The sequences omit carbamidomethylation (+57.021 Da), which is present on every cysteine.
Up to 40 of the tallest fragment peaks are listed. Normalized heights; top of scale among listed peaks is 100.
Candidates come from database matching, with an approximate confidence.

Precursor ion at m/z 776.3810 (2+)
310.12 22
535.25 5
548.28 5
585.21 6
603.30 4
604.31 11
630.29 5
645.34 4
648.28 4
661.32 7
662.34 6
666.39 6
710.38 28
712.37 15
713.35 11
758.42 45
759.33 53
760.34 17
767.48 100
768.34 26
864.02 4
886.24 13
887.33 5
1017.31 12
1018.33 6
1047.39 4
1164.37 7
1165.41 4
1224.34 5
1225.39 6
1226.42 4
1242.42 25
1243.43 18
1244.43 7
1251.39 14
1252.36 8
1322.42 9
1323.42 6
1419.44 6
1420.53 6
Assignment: K(+4)PASFMTSICDER(+6)
Posterior probability: 0.99
Modifications: a SILAC label on K1 and a heavy SILAC label on R13
Elemental formula: C58[13C]6H100[2H]4N18O22S2
Theoretical neutral mass: 1550.7466 Da
Bonds covered: 8 of 12
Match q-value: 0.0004
Source protein: ATP-citrate synthase (ACLY, P53396)
Location: 836-848
Species: Homo sapiens
Assigned peaks:
- y2, 310.12
- y4, 585.21
- y7, 886.24
- y8, 1017.31
- y9, 1164.37
- y10, 1251.39
- y11, 1322.42
- y12, 1419.44
- y12(2+), 710.38
- b5, 535.25
- b6, 666.39
- b11, 1242.42
- b6-18, 648.28
- b11-18, 1224.34
- b11-17, 1225.39
- precursor-18(2+), 767.48
- y7 13C, 887.33
- y8 13C, 1018.33
- y9 13C, 1165.41
- b11-17 13C, 1226.42
- b11 13C, 1243.43
- y10 13C, 1252.36
- y11 13C, 1323.42
- y12 13C, 1420.53

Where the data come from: This sample is of Homo sapiens origin. The sample: strain: 293T; material: cell lysate; extract: streptavidin affinity purification. Digest: trypsin. These spectra were measured on LTQ Orbitrap Velos. Fragment masses are of low resolution, good to about 0.5 m/z.